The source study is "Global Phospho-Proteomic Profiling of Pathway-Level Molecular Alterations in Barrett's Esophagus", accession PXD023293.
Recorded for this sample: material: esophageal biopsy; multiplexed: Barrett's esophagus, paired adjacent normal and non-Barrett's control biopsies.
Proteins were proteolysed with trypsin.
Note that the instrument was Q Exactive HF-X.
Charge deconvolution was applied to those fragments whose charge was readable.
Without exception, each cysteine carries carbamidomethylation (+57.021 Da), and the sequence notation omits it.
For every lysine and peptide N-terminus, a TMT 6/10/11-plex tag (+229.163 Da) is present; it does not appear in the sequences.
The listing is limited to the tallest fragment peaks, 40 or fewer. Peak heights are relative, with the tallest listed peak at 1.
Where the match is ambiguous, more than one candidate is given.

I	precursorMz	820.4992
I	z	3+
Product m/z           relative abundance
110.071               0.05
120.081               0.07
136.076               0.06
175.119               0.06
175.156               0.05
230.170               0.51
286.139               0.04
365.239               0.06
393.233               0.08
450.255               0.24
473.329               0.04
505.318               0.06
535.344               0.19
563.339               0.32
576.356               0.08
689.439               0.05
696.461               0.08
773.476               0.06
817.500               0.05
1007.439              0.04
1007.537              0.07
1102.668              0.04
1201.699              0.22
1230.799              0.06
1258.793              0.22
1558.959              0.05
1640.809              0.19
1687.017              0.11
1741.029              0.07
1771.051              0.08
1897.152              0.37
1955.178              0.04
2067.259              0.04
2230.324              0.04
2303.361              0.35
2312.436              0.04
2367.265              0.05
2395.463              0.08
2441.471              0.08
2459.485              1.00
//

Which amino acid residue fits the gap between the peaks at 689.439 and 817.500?
A difference of 128.061 is observed; it matches glutamine (Q), residue mass 128.059.

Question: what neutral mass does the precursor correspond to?
2458.476 Da, the result of (m/z minus 1.00728) times 3.

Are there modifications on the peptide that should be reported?
No reportable modification.

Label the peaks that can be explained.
{"505.318": "y2", "576.356": "y3", "689.439": "y4", "817.500": "y5", "1201.699": "y9", "1558.959": "y10", "1687.017": "y12", "1897.152": "y14", "2067.259": "y16", "393.233": "b1", "450.255": "b2", "563.339": "b3", "773.476": "b5", "1258.793": "b8", "1771.051": "b13", "1955.178": "b15", "2312.436": "b16", "365.239": "a1", "535.344": "a3", "1230.799": "a8", "2459.485": "parent", "286.139": "internal-PTS", "696.461": "internal-PIGAK", "136.076": "Imm-Y", "230.170": "tag ion"}

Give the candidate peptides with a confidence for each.
YGIPIGAKPTSVQLAKE
Est. probability: 0.99